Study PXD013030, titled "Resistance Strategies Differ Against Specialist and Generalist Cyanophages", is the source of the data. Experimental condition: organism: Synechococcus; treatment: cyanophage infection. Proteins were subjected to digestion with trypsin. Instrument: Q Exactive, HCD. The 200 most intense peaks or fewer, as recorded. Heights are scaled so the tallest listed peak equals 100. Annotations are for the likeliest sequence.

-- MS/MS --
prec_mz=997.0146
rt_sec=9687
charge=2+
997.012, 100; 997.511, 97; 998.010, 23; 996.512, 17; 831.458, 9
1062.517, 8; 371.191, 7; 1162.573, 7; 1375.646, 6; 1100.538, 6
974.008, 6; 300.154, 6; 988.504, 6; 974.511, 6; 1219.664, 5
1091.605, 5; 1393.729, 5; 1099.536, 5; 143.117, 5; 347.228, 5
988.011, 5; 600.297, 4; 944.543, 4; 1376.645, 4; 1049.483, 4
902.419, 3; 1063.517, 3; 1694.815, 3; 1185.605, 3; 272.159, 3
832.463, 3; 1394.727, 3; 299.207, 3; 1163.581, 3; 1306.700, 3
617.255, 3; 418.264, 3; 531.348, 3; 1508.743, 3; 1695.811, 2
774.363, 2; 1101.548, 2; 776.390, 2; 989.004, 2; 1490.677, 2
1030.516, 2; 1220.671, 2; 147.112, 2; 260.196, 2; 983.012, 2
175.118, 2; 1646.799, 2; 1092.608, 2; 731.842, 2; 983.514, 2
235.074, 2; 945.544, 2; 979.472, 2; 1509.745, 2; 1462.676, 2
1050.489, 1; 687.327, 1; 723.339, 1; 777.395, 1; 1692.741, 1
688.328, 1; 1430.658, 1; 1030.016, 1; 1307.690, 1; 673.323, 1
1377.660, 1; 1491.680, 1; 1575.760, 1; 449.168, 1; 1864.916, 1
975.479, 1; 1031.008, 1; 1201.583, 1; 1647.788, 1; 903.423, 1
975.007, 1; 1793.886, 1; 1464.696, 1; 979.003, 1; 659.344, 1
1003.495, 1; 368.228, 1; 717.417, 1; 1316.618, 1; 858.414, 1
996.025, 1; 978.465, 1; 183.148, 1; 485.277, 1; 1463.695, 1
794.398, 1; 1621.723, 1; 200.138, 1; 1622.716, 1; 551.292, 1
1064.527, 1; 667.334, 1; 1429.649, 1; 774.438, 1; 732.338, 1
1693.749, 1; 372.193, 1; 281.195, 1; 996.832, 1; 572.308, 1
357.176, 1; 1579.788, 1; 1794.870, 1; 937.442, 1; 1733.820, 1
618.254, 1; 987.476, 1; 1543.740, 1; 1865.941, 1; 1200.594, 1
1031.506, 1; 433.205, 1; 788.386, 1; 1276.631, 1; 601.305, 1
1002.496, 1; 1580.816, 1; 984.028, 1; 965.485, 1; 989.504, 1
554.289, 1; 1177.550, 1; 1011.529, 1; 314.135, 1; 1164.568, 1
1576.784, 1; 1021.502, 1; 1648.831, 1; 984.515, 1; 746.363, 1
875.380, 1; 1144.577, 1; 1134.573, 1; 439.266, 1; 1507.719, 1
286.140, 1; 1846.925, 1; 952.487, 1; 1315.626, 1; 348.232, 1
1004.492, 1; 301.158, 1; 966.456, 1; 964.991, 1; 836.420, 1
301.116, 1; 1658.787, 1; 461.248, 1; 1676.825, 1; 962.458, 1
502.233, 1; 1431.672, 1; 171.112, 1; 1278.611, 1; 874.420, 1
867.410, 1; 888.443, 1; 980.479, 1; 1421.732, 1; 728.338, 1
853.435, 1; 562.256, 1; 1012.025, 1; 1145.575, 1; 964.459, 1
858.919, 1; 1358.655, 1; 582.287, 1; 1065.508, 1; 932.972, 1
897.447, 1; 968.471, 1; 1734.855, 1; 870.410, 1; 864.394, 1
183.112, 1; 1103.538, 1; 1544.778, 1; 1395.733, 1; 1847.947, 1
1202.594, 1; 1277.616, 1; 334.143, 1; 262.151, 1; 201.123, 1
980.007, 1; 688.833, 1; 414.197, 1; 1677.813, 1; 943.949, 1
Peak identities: 147.112: y1 +K; 260.196: y2 +L; 347.228: y3 +S; 418.264: y4 +A; 531.348: y5 +L; 717.417: y7 +GE; 774.438: y8 +G; 831.458: y9 +G; 944.543: y10 +I; 1091.605: y11 +F; 1219.664: y13 +GA; 1306.700: y14 +S; 1393.729: y15 +S; 1508.743: y16 +D; 1579.788: y17 +A; 1694.815: y18 +S(fo); 1793.886: y19 +V; 897.447: y19++; 1864.916: y20 +A; 932.972: y20++; 200.138: b2 +KA; 299.207: b3 +V; 485.277: b5 +S(fo)A; 600.297: b6 +D; 687.327: b7 +S; 774.363: b8 +S; 902.419: b10 +GA; 1049.483: b11 +F; 1162.573: b12 +I; 1462.676: b16; 731.842: b16++; 1575.760: b17 +L; 788.386: b17++; 1646.799: b18 +A; 1733.820: b19 +S; 867.410: b19++; 1846.925: b20 +L; 746.363: y16-NH3++; 1676.825: y18-H2O; 888.443: y19-H2O++; 183.112: b2-NH3; 281.195: b3-H2O; 582.287: b6-H2O; 1201.583: b13-H2O; 1315.626: b15-H2O; 1316.618: b15-NH3; 858.414: b19-H2O++; 874.420: a10; 1134.573: a12; 988.011: precursor-H2O++; 997.012: precursor++; 143.117: int(AV-CO); 171.112: int(AV); 201.123: int(SL); 272.159: int(LAS); 286.140: int(AVS(fo)); 300.154: int(GEL); 357.176: int(AVS(fo)A); 371.191: int(GELA); 301.158: int(GEL) isotope; 348.232: y3 isotope; 372.193: int(GELA) isotope; 601.305: b6 isotope; 732.338: b16++ isotope; 832.463: y9 isotope; 858.919: b19-H2O++ isotope; 903.423: b10 isotope; 945.544: y10 isotope; 988.504: precursor-H2O++ isotope; 989.004: precursor-H2O++ 2nd isotope; 989.504: precursor-H2O++ 3rd isotope; 997.511: precursor++ isotope; 998.010: precursor++ 2nd isotope; 1050.489: b11 isotope; 1092.608: y11 isotope; 1163.581: b12 isotope; 1202.594: b13-H2O isotope; 1220.671: y13 isotope; 1394.727: y15 isotope; 1395.733: y15 2nd isotope; 1509.745: y16 isotope; 1647.788: b18 isotope; 1695.811: y18 isotope
Leading candidate: KAVS(fo)ADSSGAFIGGGELASLK
Probability correct: 0.80
Could also be: n/a